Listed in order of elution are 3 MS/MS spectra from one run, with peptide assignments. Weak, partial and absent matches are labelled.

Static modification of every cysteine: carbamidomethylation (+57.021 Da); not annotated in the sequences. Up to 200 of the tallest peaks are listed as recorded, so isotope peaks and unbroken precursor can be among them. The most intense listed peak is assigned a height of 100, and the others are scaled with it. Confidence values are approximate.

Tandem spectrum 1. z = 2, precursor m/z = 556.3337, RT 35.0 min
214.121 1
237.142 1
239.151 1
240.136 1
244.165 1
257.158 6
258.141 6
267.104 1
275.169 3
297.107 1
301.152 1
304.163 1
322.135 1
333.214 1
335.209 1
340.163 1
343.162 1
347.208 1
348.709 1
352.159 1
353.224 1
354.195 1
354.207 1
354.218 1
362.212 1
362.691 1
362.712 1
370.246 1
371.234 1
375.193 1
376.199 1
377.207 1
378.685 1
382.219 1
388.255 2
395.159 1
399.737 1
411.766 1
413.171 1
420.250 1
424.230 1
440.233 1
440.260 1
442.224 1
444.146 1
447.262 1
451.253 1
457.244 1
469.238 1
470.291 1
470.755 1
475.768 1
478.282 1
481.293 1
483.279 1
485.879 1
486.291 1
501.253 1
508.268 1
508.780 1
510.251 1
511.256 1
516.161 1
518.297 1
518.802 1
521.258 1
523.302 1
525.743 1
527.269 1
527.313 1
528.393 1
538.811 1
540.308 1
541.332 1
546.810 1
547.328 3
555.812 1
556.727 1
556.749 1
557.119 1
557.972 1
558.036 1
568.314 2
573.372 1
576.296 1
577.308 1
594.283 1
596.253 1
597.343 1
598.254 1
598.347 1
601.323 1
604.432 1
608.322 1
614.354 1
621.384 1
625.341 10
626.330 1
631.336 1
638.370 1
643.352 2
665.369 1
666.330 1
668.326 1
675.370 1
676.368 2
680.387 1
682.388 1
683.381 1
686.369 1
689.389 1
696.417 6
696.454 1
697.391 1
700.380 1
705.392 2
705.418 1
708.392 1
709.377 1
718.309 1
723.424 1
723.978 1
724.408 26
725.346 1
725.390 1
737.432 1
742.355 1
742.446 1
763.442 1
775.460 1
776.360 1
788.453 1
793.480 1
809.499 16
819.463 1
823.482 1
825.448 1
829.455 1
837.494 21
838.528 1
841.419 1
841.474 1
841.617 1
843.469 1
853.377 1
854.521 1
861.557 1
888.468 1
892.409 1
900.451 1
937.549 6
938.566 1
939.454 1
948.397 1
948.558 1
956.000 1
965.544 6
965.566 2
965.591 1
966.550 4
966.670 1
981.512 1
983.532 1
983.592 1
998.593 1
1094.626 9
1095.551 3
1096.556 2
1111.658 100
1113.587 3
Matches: {"RPQVSGVIQK": 0.99}
Elemental formula: C48H86N16O14
Protein: Periplasmic multidrug efflux lipoprotein (CCNA_00851, A0A0H3C5Q7)
Protein's organism: Caulobacter vibrioides
Precursor neutral mass: 1110.653 Da
Marked peaks: 1111.658: precursor, 724.408: b7, 837.494: b8, 809.499: a8, 625.341: b6, 965.544: b9, 696.417: a7, 258.141: y2-NH3, 257.158: y2-H2O, 937.549: y9-H2O, 966.550: b9 iso1, 275.169: y2, 547.328: precursor-H2O++, 388.255: y3, 568.314: b5, 362.712: b7++, 608.322: b6-NH3, 597.343: a6, 304.163: b6-H2O++, 478.282: y9++, 598.347: a6 iso1, 354.218: a3, 470.291: y4-NH3, 527.313: y5-NH3, 483.279: b9++, 614.354: y6-NH3, 354.195: b7-NH3++, 370.246: y3-H2O, 382.219: b3, 841.474: y8-NH3, 469.238: internal PQVSG, 481.293: b4, 371.234: y3-NH3

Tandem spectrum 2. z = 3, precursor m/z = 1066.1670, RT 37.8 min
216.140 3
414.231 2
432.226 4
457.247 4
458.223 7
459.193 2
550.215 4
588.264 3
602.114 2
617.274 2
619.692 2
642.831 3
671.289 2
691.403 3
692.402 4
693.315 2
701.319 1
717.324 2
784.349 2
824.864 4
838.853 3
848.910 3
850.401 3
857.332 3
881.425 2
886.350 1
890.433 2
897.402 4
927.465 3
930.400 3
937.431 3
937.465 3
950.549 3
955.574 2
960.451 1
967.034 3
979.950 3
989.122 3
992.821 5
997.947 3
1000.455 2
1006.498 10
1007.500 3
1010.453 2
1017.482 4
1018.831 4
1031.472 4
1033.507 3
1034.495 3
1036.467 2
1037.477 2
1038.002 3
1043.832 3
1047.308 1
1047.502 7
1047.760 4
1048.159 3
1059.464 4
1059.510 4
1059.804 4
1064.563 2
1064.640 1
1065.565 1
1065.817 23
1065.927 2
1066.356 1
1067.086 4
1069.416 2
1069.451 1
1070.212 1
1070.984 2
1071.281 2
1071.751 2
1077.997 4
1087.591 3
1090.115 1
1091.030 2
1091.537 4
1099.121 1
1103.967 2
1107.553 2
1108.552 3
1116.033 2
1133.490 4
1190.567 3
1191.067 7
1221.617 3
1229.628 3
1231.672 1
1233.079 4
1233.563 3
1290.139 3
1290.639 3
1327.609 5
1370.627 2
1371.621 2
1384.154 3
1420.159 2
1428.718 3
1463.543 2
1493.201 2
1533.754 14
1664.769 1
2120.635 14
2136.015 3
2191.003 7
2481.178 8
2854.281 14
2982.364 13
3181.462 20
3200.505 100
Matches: {"TLQNCVTAEN(deam)PDRYPESITADEFLQQR": 0.70, "other": 0.30}
Precursor neutral mass: 3195.479 Da
Marked peaks: 1533.754: y13, 2854.281: y24, 2982.364: y25, 1006.498: y8, 2481.178: y21, 2191.003: b19, 1191.067: y20++ iso1, 457.247: b4, 1017.482: b9, 1190.567: y20++, 691.403: y5, 979.950: b17-H2O++, 848.910: y14++, 1007.500: y8 iso1, 1036.467: b18-H2O++, 1370.627: y23++, 617.274: b5, 1000.455: b9-NH3, 1107.553: y9

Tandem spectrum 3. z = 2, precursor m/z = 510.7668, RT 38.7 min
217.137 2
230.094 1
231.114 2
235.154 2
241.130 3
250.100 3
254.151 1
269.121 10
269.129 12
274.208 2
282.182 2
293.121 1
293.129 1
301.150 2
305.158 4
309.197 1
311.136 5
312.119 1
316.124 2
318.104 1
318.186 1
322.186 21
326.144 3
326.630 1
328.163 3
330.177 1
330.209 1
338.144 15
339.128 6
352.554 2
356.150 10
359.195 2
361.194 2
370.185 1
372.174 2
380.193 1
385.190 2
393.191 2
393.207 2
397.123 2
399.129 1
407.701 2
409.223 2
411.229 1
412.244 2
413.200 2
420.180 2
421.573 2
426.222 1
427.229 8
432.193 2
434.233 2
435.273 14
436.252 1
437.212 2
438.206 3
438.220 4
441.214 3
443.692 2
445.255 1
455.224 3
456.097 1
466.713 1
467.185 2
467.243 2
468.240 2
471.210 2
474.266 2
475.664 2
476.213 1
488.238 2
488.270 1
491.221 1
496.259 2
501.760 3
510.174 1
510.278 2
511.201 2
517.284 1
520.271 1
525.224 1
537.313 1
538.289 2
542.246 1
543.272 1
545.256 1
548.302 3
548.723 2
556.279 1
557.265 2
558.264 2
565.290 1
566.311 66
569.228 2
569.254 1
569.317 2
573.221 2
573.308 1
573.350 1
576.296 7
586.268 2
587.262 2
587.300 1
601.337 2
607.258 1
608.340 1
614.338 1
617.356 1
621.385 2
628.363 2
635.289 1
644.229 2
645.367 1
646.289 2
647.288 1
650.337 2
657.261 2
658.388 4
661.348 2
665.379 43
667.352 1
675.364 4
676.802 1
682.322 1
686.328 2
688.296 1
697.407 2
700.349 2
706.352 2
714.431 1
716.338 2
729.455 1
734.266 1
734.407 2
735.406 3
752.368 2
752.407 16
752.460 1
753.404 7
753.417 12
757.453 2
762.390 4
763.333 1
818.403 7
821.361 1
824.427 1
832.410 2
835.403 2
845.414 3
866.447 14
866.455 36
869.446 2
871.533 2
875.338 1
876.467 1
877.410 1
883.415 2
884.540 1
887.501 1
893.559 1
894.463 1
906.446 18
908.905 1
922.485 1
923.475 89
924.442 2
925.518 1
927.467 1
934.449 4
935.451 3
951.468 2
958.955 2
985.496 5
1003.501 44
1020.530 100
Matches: {"PGNSVMIFR": 0.99}
Elemental formula: C45H73N13O12S
Protein: Peptidyl-prolyl cis-trans isomerase (CCNA_03751, A0A0H3CFU0)
Protein's organism: Caulobacter vibrioides
Precursor neutral mass: 1019.519 Da
Marked peaks: 1020.530: precursor, 923.475: y8, 566.311: y4, 665.379: y5, 866.455: y7, 322.186: y2, 906.446: y8-NH3, 752.407: y6, 338.144: b4-H2O, 435.273: y3, 753.417: y6 iso1, 269.121: b3, 356.150: b4, 427.229: a5, 753.404: y6 iso1, 339.128: b4-NH3, 305.158: y2-NH3, 241.130: a3, 328.163: a4, 501.760: precursor-H2O++, 548.302: y4-H2O, 455.224: b5, 231.114: internal VM, 437.212: b5-H2O, 586.268: b6, 301.150: internal NSV, 432.193: internal NSVM, 734.407: y6-H2O, 682.322: b7-NH3

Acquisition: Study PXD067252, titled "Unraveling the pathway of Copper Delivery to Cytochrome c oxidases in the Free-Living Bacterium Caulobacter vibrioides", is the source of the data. The biological source of the sample is Caulobacter vibrioides NA1000. Sample details: strain: NA1000; material: whole cells. Peptides were produced with trypsin as the protease. Instrument: timsTOF Pro.